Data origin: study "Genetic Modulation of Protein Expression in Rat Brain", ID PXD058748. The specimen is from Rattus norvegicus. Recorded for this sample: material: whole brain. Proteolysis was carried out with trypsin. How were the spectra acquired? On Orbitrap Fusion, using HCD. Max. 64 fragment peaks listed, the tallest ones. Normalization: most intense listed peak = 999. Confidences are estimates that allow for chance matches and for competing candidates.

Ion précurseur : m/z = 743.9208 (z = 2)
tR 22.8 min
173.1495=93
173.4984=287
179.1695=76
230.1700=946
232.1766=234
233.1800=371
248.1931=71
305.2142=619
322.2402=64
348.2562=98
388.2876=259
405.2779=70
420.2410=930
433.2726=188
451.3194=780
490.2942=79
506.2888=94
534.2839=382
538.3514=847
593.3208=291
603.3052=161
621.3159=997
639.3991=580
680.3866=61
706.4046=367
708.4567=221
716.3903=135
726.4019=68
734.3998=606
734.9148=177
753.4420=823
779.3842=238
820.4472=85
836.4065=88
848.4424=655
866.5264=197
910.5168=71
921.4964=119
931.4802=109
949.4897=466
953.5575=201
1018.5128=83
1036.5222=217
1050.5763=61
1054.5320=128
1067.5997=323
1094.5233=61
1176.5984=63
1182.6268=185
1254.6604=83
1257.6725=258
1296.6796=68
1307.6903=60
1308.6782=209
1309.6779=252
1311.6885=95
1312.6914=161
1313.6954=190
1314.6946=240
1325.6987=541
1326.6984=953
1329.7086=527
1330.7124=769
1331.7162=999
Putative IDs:
1. (+304.21)-DNSINTSK(+304.21) (confidence 99%)
PTMs: a TMTpro tag on the N-terminus and a TMTpro tag on K8 | Calculated mass: 1485.8284 Da | Mass error: -0.9 ppm | Matched intensity: 52% | Bond coverage: 7 of 7 | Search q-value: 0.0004 | Measured neutral mass: 1485.827 Da | Residues the ladder does not order: none
Annotation: 621.3159 [b_3] | 420.2410 [b_1] | 538.3514 [y_2] | 753.4420 [y_4] | 451.3194 [y_1] | 848.4424 [b_5] | 305.2142 [tag ion] | 734.3998 [b_4] | 639.3991 [y_3] | 949.4897 [b_6] | 534.2839 [b_2] | 706.4046 [a_4] | 1067.5997 [y_7] | 593.3208 [a_3] | 1036.5222 [b_7] | 953.5575 [y_6] | 866.5264 [y_5] | 734.9148 [precursor-H2O++] | 603.3052 [b_3-H2O] | 716.3903 [b_4-H2O] | 921.4964 [a_6] | 931.4802 [b_6-H2O] | 506.2888 [a_2] | 820.4472 [a_5] | 1018.5128 [b_7-H2O] | 1050.5763 [y_7-NH3]